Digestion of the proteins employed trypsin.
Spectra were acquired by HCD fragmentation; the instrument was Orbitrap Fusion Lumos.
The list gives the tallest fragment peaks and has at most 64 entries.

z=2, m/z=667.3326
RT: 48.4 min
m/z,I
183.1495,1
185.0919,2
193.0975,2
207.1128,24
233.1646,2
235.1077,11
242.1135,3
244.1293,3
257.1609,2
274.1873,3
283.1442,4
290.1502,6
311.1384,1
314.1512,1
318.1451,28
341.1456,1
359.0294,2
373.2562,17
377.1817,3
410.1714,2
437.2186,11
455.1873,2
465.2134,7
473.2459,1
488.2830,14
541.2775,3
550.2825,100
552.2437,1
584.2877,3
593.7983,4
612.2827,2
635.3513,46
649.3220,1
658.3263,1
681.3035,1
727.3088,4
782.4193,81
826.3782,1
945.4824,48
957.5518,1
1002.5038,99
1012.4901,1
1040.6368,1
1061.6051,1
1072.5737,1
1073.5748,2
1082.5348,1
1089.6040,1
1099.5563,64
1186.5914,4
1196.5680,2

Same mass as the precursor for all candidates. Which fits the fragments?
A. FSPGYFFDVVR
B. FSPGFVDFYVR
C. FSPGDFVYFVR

Option: A; peptide: FSPGYFFDVVR. How many b and y ions match? 14 for A, 9 for B and 9 for C.

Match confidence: high
What each peak is: int SP (185.0919), a2 (207.1128), b2 (235.1077), int SPG (242.1135), y2-NH3 (257.1609), y2 (274.1873), int YF-CO (283.1442), int YF (311.1384), b3-H2O (314.1512), int PGY (318.1451), y3 (373.2562), int FFD (410.1714), int PGYF (465.2134), y7++ (473.2459), y4 (488.2830), y9-H2O++ (541.2775), y9++ (550.2825), b5 (552.2437), y10++ (593.7983), int PGYFF (612.2827), y5 (635.3513), parent-H2O++ (658.3263), b6-H2O (681.3035), int PGYFFD (727.3088), y6 (782.4193), y7 (945.4824), y8 (1002.5038), y9-NH3 (1082.5348), y9 (1099.5563), y10 (1186.5914)